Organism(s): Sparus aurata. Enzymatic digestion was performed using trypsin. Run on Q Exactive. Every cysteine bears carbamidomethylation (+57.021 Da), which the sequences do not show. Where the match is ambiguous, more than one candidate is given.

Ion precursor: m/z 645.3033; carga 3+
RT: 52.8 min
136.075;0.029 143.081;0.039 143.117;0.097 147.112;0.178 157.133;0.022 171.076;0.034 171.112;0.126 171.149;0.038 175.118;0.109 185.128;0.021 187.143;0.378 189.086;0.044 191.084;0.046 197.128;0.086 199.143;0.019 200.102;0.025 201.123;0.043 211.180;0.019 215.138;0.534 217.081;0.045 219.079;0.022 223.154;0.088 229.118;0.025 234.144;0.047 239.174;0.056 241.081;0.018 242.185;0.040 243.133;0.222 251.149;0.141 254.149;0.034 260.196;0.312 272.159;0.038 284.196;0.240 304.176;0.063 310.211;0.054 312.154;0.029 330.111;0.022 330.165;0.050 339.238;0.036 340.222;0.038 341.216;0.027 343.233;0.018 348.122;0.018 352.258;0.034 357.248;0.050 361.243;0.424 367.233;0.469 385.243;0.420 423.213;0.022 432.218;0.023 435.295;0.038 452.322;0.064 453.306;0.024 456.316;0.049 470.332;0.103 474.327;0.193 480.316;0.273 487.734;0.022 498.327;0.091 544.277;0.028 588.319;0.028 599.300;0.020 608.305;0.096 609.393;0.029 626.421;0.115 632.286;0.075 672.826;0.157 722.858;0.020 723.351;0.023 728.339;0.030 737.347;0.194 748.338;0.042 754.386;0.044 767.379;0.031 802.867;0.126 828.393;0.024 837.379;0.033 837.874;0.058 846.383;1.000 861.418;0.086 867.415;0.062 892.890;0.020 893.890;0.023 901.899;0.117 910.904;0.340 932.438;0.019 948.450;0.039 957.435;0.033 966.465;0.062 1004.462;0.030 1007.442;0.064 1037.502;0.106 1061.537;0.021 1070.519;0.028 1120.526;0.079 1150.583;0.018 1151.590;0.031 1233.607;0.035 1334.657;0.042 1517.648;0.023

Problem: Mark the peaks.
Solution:
- y1 +R, 175.118
- y3 +QE, 432.218
- y4 +R, 588.319
- y6^2 +QE, 423.213
- y7^2 +E, 487.734
- y8^2 +L, 544.277
- y9^2 +Q, 608.305
- y10^2 +E, 672.826
- y11^2 +E, 737.347
- y12^2 +M, 802.867
- y13^2 +S, 846.383
- y14^2 +E, 910.904
- b2 +IE, 243.133
- b3 +S, 330.165
- y6-NH3, 828.393
- y7-NH3, 957.435
- y8-NH3, 1070.519
- y9-H2O^2, 599.300
- y11-H2O^2, 728.339
- y13-H2O^2, 837.379
- y13-NH3^2, 837.874
- y14-H2O^2, 901.899
- b3-H2O, 312.154
- a2, 215.138
- internal ESM-H2O, 330.111
- internal ESM, 348.122

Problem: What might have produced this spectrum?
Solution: IESMEEQLEQERQER [firm, 99%]

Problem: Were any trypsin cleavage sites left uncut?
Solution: 1, C-terminal to R12.

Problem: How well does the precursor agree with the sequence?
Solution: The calculated m/z equals 645.3022; accordingly, the error equals +1.7 ppm.

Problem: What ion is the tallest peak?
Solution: m/z 846.383 = y13^2; the last 13 residues (SMEEQLEQERQER), charge 2+.

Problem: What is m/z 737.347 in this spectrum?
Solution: The peak at m/z 737.347 belongs to y11^2, i.e. the last 11 residues (EEQLEQERQER), charge 2+.